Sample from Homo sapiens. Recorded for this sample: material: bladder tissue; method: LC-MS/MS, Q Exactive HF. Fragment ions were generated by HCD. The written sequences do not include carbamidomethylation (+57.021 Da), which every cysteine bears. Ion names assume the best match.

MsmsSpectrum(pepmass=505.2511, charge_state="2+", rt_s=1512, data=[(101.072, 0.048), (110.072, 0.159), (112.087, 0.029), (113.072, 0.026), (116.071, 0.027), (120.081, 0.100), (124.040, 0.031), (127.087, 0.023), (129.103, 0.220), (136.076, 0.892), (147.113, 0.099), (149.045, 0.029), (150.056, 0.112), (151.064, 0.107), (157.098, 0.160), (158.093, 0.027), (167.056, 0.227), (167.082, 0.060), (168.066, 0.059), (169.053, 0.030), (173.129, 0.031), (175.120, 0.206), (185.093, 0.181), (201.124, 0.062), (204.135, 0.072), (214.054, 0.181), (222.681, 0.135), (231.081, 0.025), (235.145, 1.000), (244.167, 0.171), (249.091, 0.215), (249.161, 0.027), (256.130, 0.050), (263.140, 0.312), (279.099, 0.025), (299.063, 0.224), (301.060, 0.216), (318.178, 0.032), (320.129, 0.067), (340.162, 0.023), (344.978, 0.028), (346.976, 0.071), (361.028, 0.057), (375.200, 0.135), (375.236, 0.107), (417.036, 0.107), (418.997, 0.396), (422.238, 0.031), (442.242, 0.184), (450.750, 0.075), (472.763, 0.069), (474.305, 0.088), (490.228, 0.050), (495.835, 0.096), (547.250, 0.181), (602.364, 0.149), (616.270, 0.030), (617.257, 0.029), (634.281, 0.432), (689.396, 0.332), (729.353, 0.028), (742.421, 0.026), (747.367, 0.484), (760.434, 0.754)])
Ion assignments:
- y1-H2O, 129.103
- imm. Y, 136.076
- y1, 147.113
- y2, 204.135
- a2, 235.145
- b2, 263.140
- y3, 318.178
- y4, 375.200
- y5, 490.228
- y6, 547.250
- y7-H2O, 616.270
- y7-NH3, 617.257
- y7, 634.281
- y8-H2O, 729.353
- y8, 747.367
Candidate peptides:
1. YVISGDGNGK (confidence 0.99)
Mass error: +0.0 ppm; Bonds covered: 8 of 9; Taxon: Homo sapiens